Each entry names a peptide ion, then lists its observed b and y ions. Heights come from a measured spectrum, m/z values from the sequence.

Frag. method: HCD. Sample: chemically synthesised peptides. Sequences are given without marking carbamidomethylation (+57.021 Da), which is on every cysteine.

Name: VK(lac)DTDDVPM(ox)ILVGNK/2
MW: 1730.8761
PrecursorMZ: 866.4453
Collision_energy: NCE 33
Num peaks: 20
147.113 290 y(1)
261.156 133 y(2)
300.192 790 b(2)
318.177 646 y(3)
415.219 477 b(3)
417.246 453 y(4)
444.255 52 y(8)^2+
516.266 59 b(4)
530.330 438 y(5)
631.293 63 b(5)
643.414 163 y(6)
746.320 219 b(6)
816.911 42 y(14)^2+
845.389 121 b(7)
887.502 999 y(8)
986.570 178 y(9)
1101.597 77 y(10)
1216.624 140 y(11)
1317.672 147 y(12)
1432.699 364 y(13)

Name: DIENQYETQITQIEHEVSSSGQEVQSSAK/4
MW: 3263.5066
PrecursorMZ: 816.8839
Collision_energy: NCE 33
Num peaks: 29
147.113 289 y(1)
218.150 174 y(2)
229.118 647 b(2)
305.182 245 y(3)
358.161 219 b(3)
392.214 730 y(4)
467.235 79 y(9)^2+
520.273 678 y(5)
600.262 421 b(5)
619.341 889 y(6)
748.384 999 y(7)
763.326 246 b(6)
780.368 165 y(15)^2+
844.890 84 y(16)^2+
876.442 236 y(8)
892.368 90 b(7)
901.432 163 y(17)^2+
933.464 513 y(9)
1015.985 414 y(19)^2+
1020.496 337 y(10)
1072.527 319 y(20)^2+
1107.528 236 y(11)
1121.475 100 b(9)
1187.080 270 y(22)^2+
1194.560 434 y(12)
1293.628 124 y(13)
1422.671 133 y(14)
1559.708 93 b(28)^2+
1559.730 93 y(15)

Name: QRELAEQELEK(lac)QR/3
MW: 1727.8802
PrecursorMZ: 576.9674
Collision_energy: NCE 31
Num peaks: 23
175.119 999 y(1)
252.150 67 y(3)^2+
264.150 71 b(4)^2+
285.167 94 b(2)
299.669 37 b(5)^2+
303.178 182 y(2)
316.672 19 y(4)^2+
414.210 80 b(3)
428.220 141 b(7)^2+
492.741 232 b(8)^2+
503.294 303 y(3)
566.286 61 y(8)^2+
598.331 155 b(5)
632.336 446 y(4)
727.373 179 b(6)
745.420 171 y(5)
855.432 128 b(7)
874.463 99 y(6)
984.474 175 b(8)
1002.521 49 y(7)
1097.559 47 b(9)
1131.564 13 y(8)
1226.601 34 b(10)

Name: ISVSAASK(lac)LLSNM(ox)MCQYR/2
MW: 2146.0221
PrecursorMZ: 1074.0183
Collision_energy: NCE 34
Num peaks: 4
175.119 999 y(1)
201.123 410 b(2)
300.192 123 b(3)
338.182 230 y(2)

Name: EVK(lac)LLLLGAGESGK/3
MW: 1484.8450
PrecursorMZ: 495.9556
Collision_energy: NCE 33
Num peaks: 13
147.113 999 y(1)
204.134 94 y(2)
229.118 103 b(2)
291.166 289 y(3)
359.690 158 y(8)^2+
429.234 177 b(3)
477.230 265 y(5)
542.318 123 b(4)
548.267 155 y(6)
605.289 746 y(7)
629.374 104 y(12)^2+
718.373 290 y(8)
768.487 84 b(6)

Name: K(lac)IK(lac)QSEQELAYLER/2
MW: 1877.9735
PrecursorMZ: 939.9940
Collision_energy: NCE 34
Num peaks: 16
175.119 458 y(1)
304.162 151 y(2)
314.207 401 b(2)
417.246 252 y(3)
514.324 424 b(3)
580.309 260 y(4)
651.346 309 y(5)
764.430 363 y(6)
783.394 69 y(12)^2+
893.473 167 y(7)
1021.531 331 y(8)
1150.574 276 y(9)
1237.606 999 y(10)
1365.664 497 y(11)
1565.781 633 y(12)
1678.865 54 y(13)

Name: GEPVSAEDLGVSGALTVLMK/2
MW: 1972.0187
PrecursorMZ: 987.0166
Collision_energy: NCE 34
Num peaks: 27
147.113 225 y(1)
187.071 200 b(2)
278.153 378 y(2)
284.124 601 b(3)
383.193 185 b(4)
391.237 520 y(3)
470.225 112 b(5)
490.306 307 y(4)
541.262 113 b(6)
591.353 439 y(5)
670.304 71 b(7)
704.438 195 y(6)
775.475 87 y(7)
785.331 41 b(8)
832.496 277 y(8)
893.985 48 y(18)^2+
898.415 59 b(9)
919.528 905 y(9)
955.437 71 b(10)
1018.597 251 y(10)
1075.618 999 y(11)
1188.702 412 y(12)
1303.729 444 y(13)
1432.772 338 y(14)
1503.809 261 y(15)
1590.841 486 y(16)
1689.909 43 y(17)

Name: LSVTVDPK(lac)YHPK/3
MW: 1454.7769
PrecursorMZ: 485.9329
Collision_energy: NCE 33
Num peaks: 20
147.113 98 y(1)
201.123 521 b(2)
244.166 400 y(2)
300.192 26 b(3)
372.706 11 y(5)^2+
381.224 144 y(3)
401.239 39 b(4)
421.232 595 y(6)^2+
478.745 109 y(7)^2+
528.280 24 y(8)^2+
544.288 147 y(4)
578.803 44 y(9)^2+
615.335 15 b(6)
628.338 11 y(10)^2+
671.854 11 y(11)^2+
744.404 91 y(5)
841.457 999 y(6)
956.484 444 y(7)
1055.552 137 y(8)
1156.600 127 y(9)

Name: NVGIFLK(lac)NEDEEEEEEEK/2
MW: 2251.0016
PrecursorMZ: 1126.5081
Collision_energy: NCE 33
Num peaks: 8
147.113 165 y(1)
214.119 999 b(2)
271.140 807 b(3)
384.224 253 b(4)
663.283 166 y(5)
1165.438 176 y(9)
1408.523 263 y(11)
1608.640 166 y(12)

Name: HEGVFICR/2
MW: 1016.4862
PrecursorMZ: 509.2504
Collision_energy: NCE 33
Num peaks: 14
175.119 121 y(1)
267.109 421 b(2)
298.155 3 y(4)^2+
324.130 41 b(3)
335.150 40 y(2)
423.199 52 b(4)
448.234 21 y(3)
570.267 38 b(5)
595.302 178 y(4)
683.351 31 b(6)
694.370 63 y(5)
751.392 999 y(6)
843.382 6 b(7)
880.435 768 y(7)

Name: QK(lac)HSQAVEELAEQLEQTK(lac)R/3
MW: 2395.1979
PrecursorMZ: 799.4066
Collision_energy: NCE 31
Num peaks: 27
175.119 999 y(1)
329.182 155 b(2)
375.235 161 y(2)
466.241 34 b(3)
476.283 193 y(3)
490.743 41 b(8)^2+
553.273 37 b(4)
555.265 617 b(9)^2+
604.341 490 y(4)
647.325 129 b(11)^2+
711.847 210 b(12)^2+
733.384 729 y(5)
752.369 133 b(6)
775.876 101 b(13)^2+
846.468 133 y(6)
851.437 281 b(7)
960.969 74 b(16)^2+
974.527 282 y(7)
980.480 102 b(8)
1011.492 187 b(17)^2+
1103.569 219 y(8)
1109.522 187 b(9)
1111.550 109 b(18)^2+
1174.606 282 y(9)
1222.606 46 b(10)
1287.690 12 y(10)
1293.643 24 b(11)

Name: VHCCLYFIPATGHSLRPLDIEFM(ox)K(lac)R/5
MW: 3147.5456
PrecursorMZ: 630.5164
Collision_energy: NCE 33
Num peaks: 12
175.119 356 y(1)
237.135 122 b(2)
335.173 80 y(4)^2+
375.235 95 y(2)
629.996 114 y(15)^3+
653.675 132 y(16)^3+
669.339 89 y(4)
686.026 999 y(17)^3+
796.927 113 y(12)^2+
944.491 330 y(15)^2+
980.009 90 y(16)^2+
1028.536 277 y(17)^2+

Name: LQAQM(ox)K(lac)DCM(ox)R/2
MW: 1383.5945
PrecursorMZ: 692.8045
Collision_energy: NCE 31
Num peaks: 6
175.119 297 y(1)
242.150 999 b(2)
313.187 197 b(3)
441.246 119 b(4)
588.281 15 b(5)
788.397 27 b(6)

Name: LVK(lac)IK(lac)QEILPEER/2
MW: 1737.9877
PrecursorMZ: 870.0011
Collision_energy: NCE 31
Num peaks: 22
175.119 209 y(1)
213.160 57 b(2)
304.162 110 y(2)
413.276 759 b(3)
433.204 21 y(3)
526.360 89 b(4)
530.257 999 y(4)
607.325 59 y(9)^2+
643.341 324 y(5)
726.476 85 b(5)
756.425 128 y(6)
763.925 19 y(11)^2+
813.459 6 y(12)^2+
854.535 16 b(6)
885.468 192 y(7)
983.577 44 b(7)
1013.526 391 y(8)
1096.661 44 b(8)
1209.745 8 b(9)
1213.642 567 y(9)
1326.726 265 y(10)
1526.842 79 y(11)